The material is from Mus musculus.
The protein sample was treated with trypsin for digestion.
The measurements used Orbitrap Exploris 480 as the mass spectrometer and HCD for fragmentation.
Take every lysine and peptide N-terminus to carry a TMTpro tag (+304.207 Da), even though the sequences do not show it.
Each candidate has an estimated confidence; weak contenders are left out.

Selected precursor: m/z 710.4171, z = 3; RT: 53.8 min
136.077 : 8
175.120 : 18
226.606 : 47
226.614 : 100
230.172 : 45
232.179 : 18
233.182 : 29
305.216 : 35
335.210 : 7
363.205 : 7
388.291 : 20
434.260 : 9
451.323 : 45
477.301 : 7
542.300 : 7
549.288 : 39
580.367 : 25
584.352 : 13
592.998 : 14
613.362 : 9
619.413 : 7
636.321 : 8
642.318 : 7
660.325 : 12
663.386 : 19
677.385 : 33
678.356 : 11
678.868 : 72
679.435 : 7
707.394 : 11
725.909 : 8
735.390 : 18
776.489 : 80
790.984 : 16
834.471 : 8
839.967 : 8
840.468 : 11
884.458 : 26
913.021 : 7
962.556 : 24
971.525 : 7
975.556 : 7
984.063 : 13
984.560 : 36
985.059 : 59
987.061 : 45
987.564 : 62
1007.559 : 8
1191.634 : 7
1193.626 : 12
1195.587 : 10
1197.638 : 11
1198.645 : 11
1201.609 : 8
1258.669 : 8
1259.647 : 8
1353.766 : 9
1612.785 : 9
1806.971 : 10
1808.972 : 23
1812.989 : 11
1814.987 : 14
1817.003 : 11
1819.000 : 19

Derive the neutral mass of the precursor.
With 1.00728 as the proton mass, (m/z − 1.00728) × 3 = 2128.229 Da.

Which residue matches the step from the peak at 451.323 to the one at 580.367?
Observed 129.044, residue mass 129.043, matched to glutamate (E).

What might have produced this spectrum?
EDSVKGEPVEK
How sure: high
Lower-ranked matches: nothing close

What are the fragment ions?
| m/z | ion |
|---|---|
| 305.22 | whole tag |
| 434.26 | b1 |
| 451.32 | y1 |
| 549.29 | b2 |
| 580.37 | y2 |
| 584.35 | b5++ |
| 619.41 | int(SVK) |
| 636.32 | b3 |
| 677.39 | b7++ |
| 679.44 | y3 |
| 707.39 | a4 |
| 725.91 | b8++ |
| 735.39 | b4 |
| 776.49 | y4 |
| 790.98 | y9++ |
| 839.97 | b10++ |
| 840.47 | b10++ 13C |
| 962.56 | y6 |
| 1353.77 | b7 |

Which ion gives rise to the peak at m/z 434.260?
The ion b1 accounts for m/z 434.260: the first residue (E), charge 1+.

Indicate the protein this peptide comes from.
SAFB-like transcription modulator (Sltm, Q8CH25), residues 309 to 319.